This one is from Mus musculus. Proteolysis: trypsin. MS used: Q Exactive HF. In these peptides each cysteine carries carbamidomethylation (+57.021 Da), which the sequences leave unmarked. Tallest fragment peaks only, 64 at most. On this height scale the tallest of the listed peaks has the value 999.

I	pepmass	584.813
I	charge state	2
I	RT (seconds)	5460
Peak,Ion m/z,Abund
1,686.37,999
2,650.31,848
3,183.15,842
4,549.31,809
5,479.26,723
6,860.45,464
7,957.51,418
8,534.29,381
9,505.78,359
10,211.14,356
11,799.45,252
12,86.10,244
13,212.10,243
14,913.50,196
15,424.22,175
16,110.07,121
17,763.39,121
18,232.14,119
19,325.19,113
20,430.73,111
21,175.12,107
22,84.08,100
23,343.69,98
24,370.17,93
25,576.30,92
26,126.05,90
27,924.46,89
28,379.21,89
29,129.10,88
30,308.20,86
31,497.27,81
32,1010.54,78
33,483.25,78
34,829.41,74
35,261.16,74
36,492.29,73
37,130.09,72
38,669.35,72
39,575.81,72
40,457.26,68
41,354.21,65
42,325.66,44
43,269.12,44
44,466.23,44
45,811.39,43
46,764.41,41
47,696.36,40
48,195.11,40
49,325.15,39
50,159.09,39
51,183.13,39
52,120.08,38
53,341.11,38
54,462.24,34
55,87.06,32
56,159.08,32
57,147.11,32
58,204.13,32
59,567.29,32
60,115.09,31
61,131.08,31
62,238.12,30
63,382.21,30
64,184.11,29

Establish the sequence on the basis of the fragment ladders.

For the precursor at m/z 584.813 in charge state 2+, the neutral mass is 1167.611 Da.

y series, read from the C-terminus, beginning at water plus a proton (19.018):
y1 175.12: +156.10 = R
y2 232.14: +57.02 = G
y3 379.21: +147.07 = F
y4 492.29: +113.08 = L/I
y5 549.31: +57.02 = G
y6 686.37: +137.06 = H
y7 799.45: +113.08 = L/I
y8 913.50: +114.05 = N
y9 1010.54: +97.04 = P
Taking the last y ion from MH+ leaves 158.08 = a gap consistent with A + S, or G + T

b ions read from the N-terminal end; the starting point is a proton (1.007):
b2 159.08: +158.07 = a gap consistent with A + S, or G + T
b4 370.17: +211.09 = a gap consistent with N + P
b5 483.25: +113.08 = L/I

Sequence with mass gaps: <158.07>PNLHGLFGR. Leu and Ile weigh the same, so both are written L.

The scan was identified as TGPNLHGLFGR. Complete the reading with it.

158.07 = TG (calculated 158.069)
Peptide mass: 1167.615 Da (calculated).

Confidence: very high
Fragment matches:
* 86.10 = immonium L/I
* 87.06 = immonium N
* 110.07 = immonium H
* 120.08 = immonium F
* 131.08 = a2
* 159.08 = b2
* 175.12 = y1
* 184.11 = internal PN-CO
* 212.10 = internal PN
* 232.14 = y2
* 238.12 = b3-H2O
* 269.12 = internal GPN
* 325.19 = internal PNL
* 343.69 = y6(2+)
* 370.17 = b4
* 379.21 = y3
* 382.21 = internal GPNL
* 457.26 = y8(2+)
* 462.24 = internal PNLH
* 466.23 = b5-NH3
* 483.25 = b5
* 492.29 = y4
* 497.27 = y9-NH3(2+)
* 505.78 = y9(2+)
* 534.29 = y10(2+)
* 549.31 = y5
* 575.81 = parent-H2O(2+)
* 576.30 = parent-NH3(2+)
* 669.35 = y6-NH3
* 686.37 = y6
* 799.45 = y7
* 913.50 = y8
* 1010.54 = y9